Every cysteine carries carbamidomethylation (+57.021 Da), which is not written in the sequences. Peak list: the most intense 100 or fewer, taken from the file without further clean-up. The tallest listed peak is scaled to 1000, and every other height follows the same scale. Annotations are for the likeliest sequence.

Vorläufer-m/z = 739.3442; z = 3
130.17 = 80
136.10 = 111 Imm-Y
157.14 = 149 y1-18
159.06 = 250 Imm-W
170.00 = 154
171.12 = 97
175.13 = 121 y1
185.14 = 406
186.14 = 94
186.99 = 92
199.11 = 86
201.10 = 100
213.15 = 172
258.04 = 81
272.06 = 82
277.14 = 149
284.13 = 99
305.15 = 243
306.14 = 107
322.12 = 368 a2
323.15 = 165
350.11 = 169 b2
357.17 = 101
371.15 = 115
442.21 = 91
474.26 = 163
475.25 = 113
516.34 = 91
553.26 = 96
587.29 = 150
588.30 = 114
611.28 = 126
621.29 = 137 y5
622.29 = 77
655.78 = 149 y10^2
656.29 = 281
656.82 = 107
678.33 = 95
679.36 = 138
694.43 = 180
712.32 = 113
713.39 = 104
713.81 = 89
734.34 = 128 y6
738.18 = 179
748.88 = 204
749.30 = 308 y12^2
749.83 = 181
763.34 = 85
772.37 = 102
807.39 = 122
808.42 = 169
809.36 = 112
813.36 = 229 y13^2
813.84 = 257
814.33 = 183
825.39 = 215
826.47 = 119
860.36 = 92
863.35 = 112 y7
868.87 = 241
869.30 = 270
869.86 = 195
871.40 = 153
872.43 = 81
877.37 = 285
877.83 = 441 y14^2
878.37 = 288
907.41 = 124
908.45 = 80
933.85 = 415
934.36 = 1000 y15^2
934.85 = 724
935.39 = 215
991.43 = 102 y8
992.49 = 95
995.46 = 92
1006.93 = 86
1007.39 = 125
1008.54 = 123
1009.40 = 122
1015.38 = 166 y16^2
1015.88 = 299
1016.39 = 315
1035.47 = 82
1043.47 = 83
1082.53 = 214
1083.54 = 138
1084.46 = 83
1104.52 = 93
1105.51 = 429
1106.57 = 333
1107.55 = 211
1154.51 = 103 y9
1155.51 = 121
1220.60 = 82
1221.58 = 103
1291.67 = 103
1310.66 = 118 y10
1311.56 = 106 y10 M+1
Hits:
#1 WYLQEADRYQELAQCSR	99%
Modified residues: only the fixed ones
Molecular formula: C96H142N28O31S
Error: -0.4 ppm
From protein: Putative sensor protein (Tery_4298, Q10WT1)
Position in protein: 65-81
Protein's organism: Trichodesmium erythraeum
Measured neutral mass: 2215.011 Da

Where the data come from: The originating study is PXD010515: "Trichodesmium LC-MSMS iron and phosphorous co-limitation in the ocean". Organism: Trichodesmium erythraeum IMS101. Sample details: strain: IMS101. The proteins had been digested by trypsin. Instrument = Orbitrap Fusion. Expect fragment mass errors of up to 0.5 m/z.